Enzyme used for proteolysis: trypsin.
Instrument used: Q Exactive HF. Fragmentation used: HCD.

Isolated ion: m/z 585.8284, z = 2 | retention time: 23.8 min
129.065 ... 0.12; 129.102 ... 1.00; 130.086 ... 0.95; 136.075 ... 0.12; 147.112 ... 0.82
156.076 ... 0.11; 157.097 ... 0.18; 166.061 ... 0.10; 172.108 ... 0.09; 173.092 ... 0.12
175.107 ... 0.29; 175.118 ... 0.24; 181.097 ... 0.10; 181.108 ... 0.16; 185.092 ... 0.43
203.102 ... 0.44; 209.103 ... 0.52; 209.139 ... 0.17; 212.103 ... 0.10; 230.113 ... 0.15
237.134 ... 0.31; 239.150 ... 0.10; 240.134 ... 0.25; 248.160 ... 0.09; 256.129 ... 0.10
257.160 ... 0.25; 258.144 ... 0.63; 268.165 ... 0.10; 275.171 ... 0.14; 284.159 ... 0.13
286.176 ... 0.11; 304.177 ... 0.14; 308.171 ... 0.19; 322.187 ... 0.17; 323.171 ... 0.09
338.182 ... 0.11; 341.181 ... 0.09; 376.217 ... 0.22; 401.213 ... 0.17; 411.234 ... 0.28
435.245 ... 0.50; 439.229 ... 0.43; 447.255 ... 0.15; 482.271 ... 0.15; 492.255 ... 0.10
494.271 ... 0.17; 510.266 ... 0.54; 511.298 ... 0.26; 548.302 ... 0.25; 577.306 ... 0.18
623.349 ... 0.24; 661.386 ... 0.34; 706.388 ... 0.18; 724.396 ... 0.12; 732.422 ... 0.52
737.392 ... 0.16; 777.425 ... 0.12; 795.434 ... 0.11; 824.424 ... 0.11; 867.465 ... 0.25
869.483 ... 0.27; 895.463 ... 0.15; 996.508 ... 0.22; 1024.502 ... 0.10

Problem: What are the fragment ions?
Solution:
- y1, 147.112
- y2, 275.171
- y3, 376.217
- y4, 447.255
- y5, 548.302
- y6, 661.386
- y7, 732.422
- y8, 869.483
- y8++, 435.245
- b2, 203.102
- b4, 439.229
- b5, 510.266
- b6, 623.349
- b7, 724.396
- b8, 795.434
- y1-H2O, 129.102
- y1-NH3, 130.086
- y2-H2O, 257.160
- y2-NH3, 258.144
- b2-H2O, 185.092
- b3-H2O, 284.159
- b5-H2O, 492.255
- b7-H2O, 706.388
- b8-H2O, 777.425
- a2, 175.107
- a4, 411.234
- a5, 482.271
- internal-TA, 173.092
- internal-HA-CO, 181.108
- internal-HA, 209.103
- internal-VH-CO, 209.139
- internal-TQ-H2O, 212.103
- internal-TQ, 230.113
- internal-VH, 237.134
- internal-AIT-H2O, 268.165
- internal-AIT, 286.176
- internal-VHA, 308.171
- internal-HAI, 322.187
- internal-TVH, 338.182

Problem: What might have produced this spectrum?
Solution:
  TTVHAITATQK, 0.99